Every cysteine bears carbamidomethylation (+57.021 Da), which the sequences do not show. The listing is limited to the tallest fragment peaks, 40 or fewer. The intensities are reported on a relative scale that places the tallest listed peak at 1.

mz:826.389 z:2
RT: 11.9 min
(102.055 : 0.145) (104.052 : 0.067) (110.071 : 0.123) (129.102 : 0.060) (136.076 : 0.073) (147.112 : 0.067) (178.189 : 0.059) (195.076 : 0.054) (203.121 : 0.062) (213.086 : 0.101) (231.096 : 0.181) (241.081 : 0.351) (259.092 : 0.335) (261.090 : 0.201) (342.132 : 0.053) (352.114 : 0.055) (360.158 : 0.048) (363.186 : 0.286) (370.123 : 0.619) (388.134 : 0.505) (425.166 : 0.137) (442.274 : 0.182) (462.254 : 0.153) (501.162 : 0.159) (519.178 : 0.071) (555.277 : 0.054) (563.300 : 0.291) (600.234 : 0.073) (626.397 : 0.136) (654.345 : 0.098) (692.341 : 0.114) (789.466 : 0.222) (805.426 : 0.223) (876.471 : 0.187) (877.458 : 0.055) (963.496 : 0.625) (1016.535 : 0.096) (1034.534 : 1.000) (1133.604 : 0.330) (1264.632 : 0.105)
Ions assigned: 147.112 = y(1), 363.186 = y(3), 462.254 = y(4), 563.300 = y(5), 692.341 = y(6), 805.426 = y(7), 876.471 = y(8), 963.496 = y(9), 1034.534 = y(10), 1133.604 = y(11), 1264.632 = y(12), 259.092 = b(2), 388.134 = b(3), 519.178 = b(4), 129.102 = y(1)-H2O, 241.081 = b(2)-H2O, 370.123 = b(3)-H2O, 501.162 = b(4)-H2O, 600.234 = b(5)-H2O, 102.055 = a(1), 231.096 = a(2), 261.090 = internal EM, 360.158 = internal EMV, 104.052 = imm M
Potential peptides:
* EEEMVASALETVSEK, probability 0.99
Modifications: none | Formula: C68H114N16O29S | Calculated monoisotopic mass: 1650.7658 Da | Explained intensity: 80% | Backbone bonds with an ion: 12 of 14 | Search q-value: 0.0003

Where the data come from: Digestion was done with trypsin. Acquired on Orbitrap Fusion Lumos.